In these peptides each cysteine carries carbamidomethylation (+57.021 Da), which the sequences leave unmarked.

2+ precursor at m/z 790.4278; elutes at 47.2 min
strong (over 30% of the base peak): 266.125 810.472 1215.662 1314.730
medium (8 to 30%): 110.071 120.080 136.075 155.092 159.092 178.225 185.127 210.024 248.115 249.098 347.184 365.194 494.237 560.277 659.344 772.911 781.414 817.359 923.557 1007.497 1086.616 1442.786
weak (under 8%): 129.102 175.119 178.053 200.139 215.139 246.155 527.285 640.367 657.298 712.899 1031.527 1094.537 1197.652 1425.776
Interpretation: HQVEYLGLLENVR[+10.0083]
Certainty: 99%
Mods: a heavy SILAC label on R13
Elemental formula: C64[13C]6H112N16[15N]4O21
Theoretical neutral mass: 1578.8394 Da
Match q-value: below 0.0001
From protein: Unconventional myosin-Id (MYO1D, O94832)
Location: 608-620
Neutral mass: 1578.841 Da
Residues the ladder does not order: G7-L8, E10-V12
Ion assignments:
m/z 185.127: y1 +R[+10.0083]
m/z 527.285: y4 +ENV
m/z 640.367: y5 +L
m/z 810.472: y7 +GL
m/z 923.557: y8 +L
m/z 1086.616: y9 +Y
m/z 1215.662: y10 +E
m/z 1314.730: y11 +V
m/z 1442.786: y12 +Q
m/z 266.125: b2 +HQ
m/z 365.194: b3 +V
m/z 494.237: b4 +E
m/z 657.298: b5 +Y
m/z 1197.652: y10-H2O
m/z 1425.776: y12-NH3
m/z 712.899: y12-H2O++
m/z 248.115: b2-H2O
m/z 249.098: b2-NH3
m/z 347.184: b3-H2O
m/z 110.071: H immonium
m/z 136.075: Y immonium

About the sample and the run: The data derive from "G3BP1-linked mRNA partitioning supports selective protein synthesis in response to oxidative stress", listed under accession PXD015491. Organism: Homo sapiens. Sample details: strain: PC-3; material: cells; extract: streptavidin pull-down of APEX-biotinylated proteins; silac mix: light empty-vector APEX control and heavy APEX-G3BP1. Peptides were produced with trypsin as the protease. Instrument used: Orbitrap Fusion Lumos. Fragmentation used: HCD.